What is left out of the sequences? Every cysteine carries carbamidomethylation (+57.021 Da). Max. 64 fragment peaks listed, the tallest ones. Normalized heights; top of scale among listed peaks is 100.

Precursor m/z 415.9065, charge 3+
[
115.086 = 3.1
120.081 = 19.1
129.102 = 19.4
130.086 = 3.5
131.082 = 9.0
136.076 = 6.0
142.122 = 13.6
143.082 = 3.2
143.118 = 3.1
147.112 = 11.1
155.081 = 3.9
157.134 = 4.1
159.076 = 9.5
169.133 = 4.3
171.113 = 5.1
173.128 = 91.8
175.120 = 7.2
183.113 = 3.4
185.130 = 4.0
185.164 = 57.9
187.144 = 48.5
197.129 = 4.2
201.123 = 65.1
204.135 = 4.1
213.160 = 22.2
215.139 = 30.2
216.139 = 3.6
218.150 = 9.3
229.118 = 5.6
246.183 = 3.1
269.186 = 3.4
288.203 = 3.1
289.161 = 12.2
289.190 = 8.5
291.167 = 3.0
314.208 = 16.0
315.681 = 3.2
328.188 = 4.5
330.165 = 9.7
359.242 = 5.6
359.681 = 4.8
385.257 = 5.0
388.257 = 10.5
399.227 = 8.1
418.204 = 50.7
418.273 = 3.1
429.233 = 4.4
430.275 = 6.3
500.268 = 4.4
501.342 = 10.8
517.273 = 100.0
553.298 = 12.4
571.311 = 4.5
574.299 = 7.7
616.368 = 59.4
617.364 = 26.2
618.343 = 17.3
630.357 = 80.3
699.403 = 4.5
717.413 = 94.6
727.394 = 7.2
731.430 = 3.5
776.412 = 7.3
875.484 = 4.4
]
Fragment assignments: y2 +KG (204.14); y3 +S (291.17); y7 (776.41); y8 +V (875.48); y10++ +SA (517.27); b2 +LV (213.16); y8-H2O++ (429.23); a2 (185.16)
Best match: LVSAVDKELSKG
Match confidence: 0.90
PTMs: none | Monoisotopic mass: 1244.6976 Da | Precursor error: +0.0 ppm | Bond coverage: 5 of 11 | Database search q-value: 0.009

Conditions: Protease for the digest: trypsin. Acquisition: HCD on Orbitrap Exploris 480.